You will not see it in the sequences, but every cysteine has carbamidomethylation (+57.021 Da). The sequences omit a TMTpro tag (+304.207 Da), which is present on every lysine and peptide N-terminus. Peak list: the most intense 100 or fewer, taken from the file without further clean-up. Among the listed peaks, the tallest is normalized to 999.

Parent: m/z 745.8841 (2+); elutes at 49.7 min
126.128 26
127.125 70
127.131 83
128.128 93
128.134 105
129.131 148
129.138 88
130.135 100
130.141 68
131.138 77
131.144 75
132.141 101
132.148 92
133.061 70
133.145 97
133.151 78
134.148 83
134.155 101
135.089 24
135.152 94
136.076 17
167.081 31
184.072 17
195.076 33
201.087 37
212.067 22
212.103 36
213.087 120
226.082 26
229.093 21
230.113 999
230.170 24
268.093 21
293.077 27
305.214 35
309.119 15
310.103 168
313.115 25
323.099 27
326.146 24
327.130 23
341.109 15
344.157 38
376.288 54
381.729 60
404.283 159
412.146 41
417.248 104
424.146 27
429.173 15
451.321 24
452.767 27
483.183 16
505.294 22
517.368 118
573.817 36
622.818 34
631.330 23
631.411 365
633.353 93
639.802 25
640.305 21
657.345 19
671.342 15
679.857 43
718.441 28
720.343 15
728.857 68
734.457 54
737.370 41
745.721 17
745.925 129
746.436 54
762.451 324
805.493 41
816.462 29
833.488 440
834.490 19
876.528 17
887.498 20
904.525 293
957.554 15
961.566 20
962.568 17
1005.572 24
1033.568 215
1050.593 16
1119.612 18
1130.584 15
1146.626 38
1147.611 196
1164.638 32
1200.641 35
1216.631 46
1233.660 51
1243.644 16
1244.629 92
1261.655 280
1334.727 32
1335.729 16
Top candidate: VLNMAAENNPN - 99%
Formula: C56[13C]7H104N16[15N]2O21S
Mass error: +1.1 ppm
Bond coverage: 9 of 10
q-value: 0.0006
Interpreted peaks: reporter (126.128) | reporter (127.125) | reporter (127.131) | reporter (128.128) | reporter (128.134) | reporter (129.131) | reporter (129.138) | reporter (130.135) | reporter (130.141) | reporter (131.138) | reporter (131.144) | reporter (132.141) | reporter (132.148) | reporter (133.145) | reporter (133.151) | reporter (134.148) | reporter (134.155) | reporter (135.152) | internal AE (201.087) | y2-H2O (212.103) | y2-NH3 (213.087) | internal NN (229.093) | y2 (230.113) | cleaved tag (305.214) | y3-H2O (326.146) | y3-NH3 (327.130) | y3 (344.157) | a1 (376.288) | b1 (404.283) | internal AENN (429.173) | b2 (517.368) | b3 (631.411) | a4 (734.457) | parent-NH3++ (737.370) | b4 (762.451) | a5 (805.493) | b5-NH3 (816.462) | b5 (833.488) | b5 isotope (834.490) | a6 (876.528) | b6-NH3 (887.498) | b6 (904.525) | a7 (1005.572) | b7 (1033.568) | a8 (1119.612) | b8-NH3 (1130.584) | b8 (1147.611) | a9 (1233.660) | b9-H2O (1243.644) | b9-NH3 (1244.629) | b9 (1261.655)

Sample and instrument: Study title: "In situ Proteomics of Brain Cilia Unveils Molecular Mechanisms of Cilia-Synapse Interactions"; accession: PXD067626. Species: Mus musculus. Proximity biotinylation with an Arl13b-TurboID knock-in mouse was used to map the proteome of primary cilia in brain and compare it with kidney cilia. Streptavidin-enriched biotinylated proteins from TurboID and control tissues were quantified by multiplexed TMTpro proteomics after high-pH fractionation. Peptides were produced with trypsin as the protease. Fragmented using HCD.